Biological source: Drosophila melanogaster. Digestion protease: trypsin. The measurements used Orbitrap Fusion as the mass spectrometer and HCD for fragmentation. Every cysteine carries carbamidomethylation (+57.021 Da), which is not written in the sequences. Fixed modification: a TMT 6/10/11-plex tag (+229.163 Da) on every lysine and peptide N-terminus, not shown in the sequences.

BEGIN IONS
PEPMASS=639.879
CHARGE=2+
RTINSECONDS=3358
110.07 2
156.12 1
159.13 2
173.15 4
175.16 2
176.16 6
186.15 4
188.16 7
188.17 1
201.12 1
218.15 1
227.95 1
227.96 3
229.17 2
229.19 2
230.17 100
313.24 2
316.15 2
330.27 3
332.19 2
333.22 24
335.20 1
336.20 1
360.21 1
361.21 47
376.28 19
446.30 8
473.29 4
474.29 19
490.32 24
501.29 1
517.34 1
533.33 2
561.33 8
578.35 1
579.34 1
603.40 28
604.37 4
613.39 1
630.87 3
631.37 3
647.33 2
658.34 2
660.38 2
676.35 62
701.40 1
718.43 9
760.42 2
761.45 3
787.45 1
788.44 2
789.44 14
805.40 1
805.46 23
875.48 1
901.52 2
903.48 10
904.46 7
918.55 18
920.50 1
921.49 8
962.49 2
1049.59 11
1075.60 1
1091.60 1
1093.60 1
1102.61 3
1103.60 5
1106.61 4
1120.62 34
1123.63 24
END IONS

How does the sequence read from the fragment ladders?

The precursor m/z of 639.879 at charge 2+ translates to a neutral mass of 1277.743 Da.

The y series goes from the C-terminus, and its starting value is water plus a proton (19.018):
y1 376.28: +357.26 = K(+229.16)
y2 490.32: +114.04 = N
y3 603.40: +113.08 = L/I
y4 718.43: +115.03 = D
y5 805.46: +87.03 = S
y6 918.55: +113.09 = L/I
Taking the last y ion from MH+ leaves 360.20 = M with the terminal +229.16

b fragments, read from the N-terminus, starting with one proton (1.007):
b1 361.21: +360.20 = M with the terminal +229.16
b2 474.29: +113.08 = L/I
b3 561.33: +87.04 = S
b4 676.35: +115.02 = D
b5 789.44: +113.09 = L/I
b6 903.48: +114.04 = N
Mass difference, last b ion to MH+ minus H2O: 357.26 = K(+229.16)

The peptide that matches is MISDINK, with a calculated mass of 1277.742 Da. The mass differences alone cannot distinguish L from I.

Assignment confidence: 0.99
Ions assigned: 230.17 = whole tag | 676.35 = b4 | 361.21 = b1 | 603.40 = y3 | 333.22 = a1 | 490.32 = y2 | 805.46 = y5 | 474.29 = b2 | 376.28 = y1 | 918.55 = y6 | 789.44 = b5 | 903.48 = b6 | 718.43 = y4 | 561.33 = b3 | 446.30 = a2 | 473.29 = y2-NH3 | 630.87 = prec-H2O²⁺ | 761.45 = a5 | 631.37 = prec-NH3²⁺ | 316.15 = int ISD | 658.34 = b4-H2O | 533.33 = a3 | 901.52 = y6-NH3 | 788.44 = y5-NH3 | 787.45 = y5-H2O | 701.40 = y4-NH3 | 875.48 = a6 | 201.12 = int IS